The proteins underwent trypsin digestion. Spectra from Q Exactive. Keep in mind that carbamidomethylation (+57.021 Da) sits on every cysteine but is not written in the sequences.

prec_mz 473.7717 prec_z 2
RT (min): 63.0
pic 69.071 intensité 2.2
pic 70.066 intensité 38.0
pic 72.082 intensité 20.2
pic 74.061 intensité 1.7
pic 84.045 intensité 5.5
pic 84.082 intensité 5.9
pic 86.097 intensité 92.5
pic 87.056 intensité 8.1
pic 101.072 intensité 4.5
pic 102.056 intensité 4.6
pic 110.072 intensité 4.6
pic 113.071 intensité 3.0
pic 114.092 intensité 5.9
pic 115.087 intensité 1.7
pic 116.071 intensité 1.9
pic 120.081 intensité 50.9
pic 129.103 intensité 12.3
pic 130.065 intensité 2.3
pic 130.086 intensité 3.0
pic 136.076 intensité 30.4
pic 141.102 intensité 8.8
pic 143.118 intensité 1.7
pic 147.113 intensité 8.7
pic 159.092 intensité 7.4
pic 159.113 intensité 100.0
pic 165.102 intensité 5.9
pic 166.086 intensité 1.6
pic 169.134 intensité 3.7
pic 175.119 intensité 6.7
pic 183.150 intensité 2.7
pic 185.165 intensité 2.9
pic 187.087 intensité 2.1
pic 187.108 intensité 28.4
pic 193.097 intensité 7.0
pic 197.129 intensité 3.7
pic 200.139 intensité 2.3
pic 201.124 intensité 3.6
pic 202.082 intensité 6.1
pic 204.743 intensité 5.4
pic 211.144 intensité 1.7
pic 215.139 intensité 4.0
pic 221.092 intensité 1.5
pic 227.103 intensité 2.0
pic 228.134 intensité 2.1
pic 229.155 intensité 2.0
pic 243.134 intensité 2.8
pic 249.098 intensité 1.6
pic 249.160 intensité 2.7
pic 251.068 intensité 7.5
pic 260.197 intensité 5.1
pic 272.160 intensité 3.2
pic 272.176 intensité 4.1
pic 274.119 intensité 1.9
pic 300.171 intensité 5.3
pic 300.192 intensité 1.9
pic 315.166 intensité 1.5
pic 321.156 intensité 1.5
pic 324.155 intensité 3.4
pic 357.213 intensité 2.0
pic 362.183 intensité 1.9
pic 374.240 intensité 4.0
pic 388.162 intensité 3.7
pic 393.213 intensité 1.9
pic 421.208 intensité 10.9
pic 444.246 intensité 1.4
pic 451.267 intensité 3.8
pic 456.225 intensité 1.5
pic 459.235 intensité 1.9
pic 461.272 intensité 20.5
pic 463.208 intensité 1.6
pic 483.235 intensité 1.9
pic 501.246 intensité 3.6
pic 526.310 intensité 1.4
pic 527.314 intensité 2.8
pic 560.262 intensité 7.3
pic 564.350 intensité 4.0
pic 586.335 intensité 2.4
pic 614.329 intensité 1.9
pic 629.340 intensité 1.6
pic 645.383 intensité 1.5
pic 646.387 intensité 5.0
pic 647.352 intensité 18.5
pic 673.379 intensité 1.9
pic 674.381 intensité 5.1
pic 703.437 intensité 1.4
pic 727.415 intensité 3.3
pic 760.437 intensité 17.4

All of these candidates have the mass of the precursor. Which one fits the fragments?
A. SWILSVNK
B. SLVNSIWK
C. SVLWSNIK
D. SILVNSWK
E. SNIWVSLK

The answer is C. Matched b and y ions per candidate: 2 for A, 4 for B, 8 for C, 3 for D and 5 for E.

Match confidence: firm
Labelled peaks:
V immonium 72.08
K-NH3 immonium 84.08
L/I immonium 86.10
N immonium 87.06
y1-H2O 129.10
y1-NH3 130.09
y1 147.11
W immonium 159.09
a2 159.11
b2 187.11
internal NI-CO 200.14
internal SN 202.08
internal NI 228.13
y2 260.20
internal LW-CO 272.18
internal WS 274.12
internal LW 300.17
b3 300.19
internal SNI 315.17
y3-NH3 357.21
y3 374.24
internal WSN 388.16
y4-NH3 444.25
y4 461.27
internal LWSN 501.25
y5-H2O 629.34
y5 647.35
y6 760.44